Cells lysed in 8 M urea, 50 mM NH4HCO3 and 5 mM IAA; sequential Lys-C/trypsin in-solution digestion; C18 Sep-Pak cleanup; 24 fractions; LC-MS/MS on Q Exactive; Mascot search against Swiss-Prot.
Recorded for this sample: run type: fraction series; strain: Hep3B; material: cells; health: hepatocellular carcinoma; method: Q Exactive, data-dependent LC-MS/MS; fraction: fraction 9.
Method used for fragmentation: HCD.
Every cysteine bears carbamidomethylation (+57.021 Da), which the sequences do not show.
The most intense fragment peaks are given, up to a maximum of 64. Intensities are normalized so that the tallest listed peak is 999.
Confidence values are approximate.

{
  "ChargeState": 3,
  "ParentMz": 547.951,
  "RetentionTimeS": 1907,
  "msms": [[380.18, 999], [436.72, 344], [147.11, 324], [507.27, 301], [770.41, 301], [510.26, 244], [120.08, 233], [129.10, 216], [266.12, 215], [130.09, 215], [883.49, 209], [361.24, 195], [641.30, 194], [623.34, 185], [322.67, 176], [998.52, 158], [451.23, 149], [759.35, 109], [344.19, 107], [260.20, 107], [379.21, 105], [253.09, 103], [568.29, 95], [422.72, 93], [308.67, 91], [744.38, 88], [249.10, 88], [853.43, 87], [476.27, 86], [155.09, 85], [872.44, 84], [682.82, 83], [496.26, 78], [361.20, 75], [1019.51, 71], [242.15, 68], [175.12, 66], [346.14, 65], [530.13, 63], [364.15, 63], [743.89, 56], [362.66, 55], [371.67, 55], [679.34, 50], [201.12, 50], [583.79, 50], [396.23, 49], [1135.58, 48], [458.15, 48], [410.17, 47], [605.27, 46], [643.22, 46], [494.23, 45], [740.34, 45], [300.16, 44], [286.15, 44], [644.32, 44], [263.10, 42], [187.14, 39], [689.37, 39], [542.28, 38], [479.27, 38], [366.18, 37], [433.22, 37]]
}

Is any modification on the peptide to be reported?
No, nothing to report.

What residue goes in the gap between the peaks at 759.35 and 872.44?
A gap of 113.09 fits leucine or isoleucine (L/I), residue mass 113.08.

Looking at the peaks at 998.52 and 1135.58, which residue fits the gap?
The match is histidine (H): gap 137.06, residue mass 137.06.

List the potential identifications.
  HQLQHDLFFDTLK: firm, 99%

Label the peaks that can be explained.
380.18 is b6^2; 436.72 is b7^2; 147.11 is y1; 507.27 is b4; 770.41 is y6; 510.26 is b8^2; 120.08 is imm. F; 129.10 is y1-18; 266.12 is b2; 130.09 is y1-17; 883.49 is y7; 361.24 is y3; 641.30 is b10^2; 623.34 is y5; 322.67 is b5^2; 998.52 is y8; 759.35 is b6; 260.20 is y2; 379.21 is b3; 253.09 is int(HD); 568.29 is y9^2; 744.38 is y12-17^2; 249.10 is b2-17; 476.27 is y4; 872.44 is b7; 682.82 is b11-18^2; 361.20 is b3-18; 1019.51 is b8; 242.15 is int(QL); 743.89 is y12-18^2; 371.67 is b6-17^2; 583.79 is b9^2; 1135.58 is y9; 410.17 is int(FFD); 494.23 is int(LQHD); 644.32 is b5; 263.10 is int(FD); 542.28 is precursor-17^3; 479.27 is a4

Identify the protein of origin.
Glycine dehydrogenase (decarboxylating), mitochondrial (GLDC, P23378), residues 427 to 439.

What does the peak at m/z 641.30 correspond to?
The signal at m/z 641.30 is annotated b10^2: the first 10 residues (HQLQHDLFFD), charge 2+.

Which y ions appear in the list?
y1, y2, y3, y4, y5, y6, y7, y8 and y9.

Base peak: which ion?
m/z 380.18, ion b6^2, the first 6 residues (HQLQHD), charge 2+.